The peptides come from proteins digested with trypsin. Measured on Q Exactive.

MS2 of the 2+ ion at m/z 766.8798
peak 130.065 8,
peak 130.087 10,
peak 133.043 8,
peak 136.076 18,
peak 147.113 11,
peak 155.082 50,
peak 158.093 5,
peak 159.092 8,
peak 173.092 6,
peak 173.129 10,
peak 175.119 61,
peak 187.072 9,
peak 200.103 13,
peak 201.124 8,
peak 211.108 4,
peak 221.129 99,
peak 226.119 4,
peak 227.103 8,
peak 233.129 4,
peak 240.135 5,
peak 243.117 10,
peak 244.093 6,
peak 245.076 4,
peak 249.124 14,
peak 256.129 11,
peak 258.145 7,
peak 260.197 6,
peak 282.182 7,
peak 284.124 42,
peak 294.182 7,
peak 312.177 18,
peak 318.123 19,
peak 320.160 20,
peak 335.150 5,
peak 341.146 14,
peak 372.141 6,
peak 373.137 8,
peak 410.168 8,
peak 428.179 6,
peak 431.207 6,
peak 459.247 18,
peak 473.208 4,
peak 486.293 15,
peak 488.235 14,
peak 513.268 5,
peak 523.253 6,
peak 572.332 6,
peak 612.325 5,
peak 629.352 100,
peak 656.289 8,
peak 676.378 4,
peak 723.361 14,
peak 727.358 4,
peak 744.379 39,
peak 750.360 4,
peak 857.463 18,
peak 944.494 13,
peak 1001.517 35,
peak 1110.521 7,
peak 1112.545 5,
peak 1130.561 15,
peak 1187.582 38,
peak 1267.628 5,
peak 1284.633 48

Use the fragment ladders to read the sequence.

Precursor record: m/z 766.8798 | charge 2+ | neutral mass 1531.745 Da.

The y series goes from the C-terminus, and its starting value is water plus a proton (19.018):
y1 175.119: +156.101 = R
y2 312.177: +137.058 = H
y3 459.247: +147.070 = F
y4 572.332: +113.085 = L/I
y5 629.352: +57.020 = G
y6 744.379: +115.027 = D
y7 857.463: +113.084 = L/I
y8 944.494: +87.031 = S
y9 1001.517: +57.023 = G
y10 1130.561: +129.044 = E
y11 1187.582: +57.021 = G
y12 1284.633: +97.051 = P
What remains between the final y ion and the whole peptide (MH+)? 248.12 = a gap, perhaps F + T

Combined: [gap 248.12]PGEGSLDGLFHR. These steps give only the mass of each gap. L is written for L/I.

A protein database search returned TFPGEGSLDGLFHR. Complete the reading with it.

Gap 248.12 -> TF (248.116)
Peptide mass: 1531.742 Da (calculated).

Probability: 0.99
Interpreted peaks: internal PG (155.082), y1-NH3 (158.093), internal SL-CO (173.129), y1 (175.119), internal GE (187.072), internal SL (201.124), a2 (221.129), internal GSL-H2O (240.135), internal GEG (244.093), b2 (249.124), internal GSL (258.145), internal PGE (284.124), y2 (312.177), internal PGEG (341.146), internal PGEGS (428.179), y3 (459.247), y4 (572.332), y5-NH3 (612.325), y5 (629.352), y6-NH3 (727.358), y6 (744.379), y7 (857.463), y8 (944.494), y9 (1001.517), y10-H2O (1112.545), y10 (1130.561), y11 (1187.582), y12 (1284.633)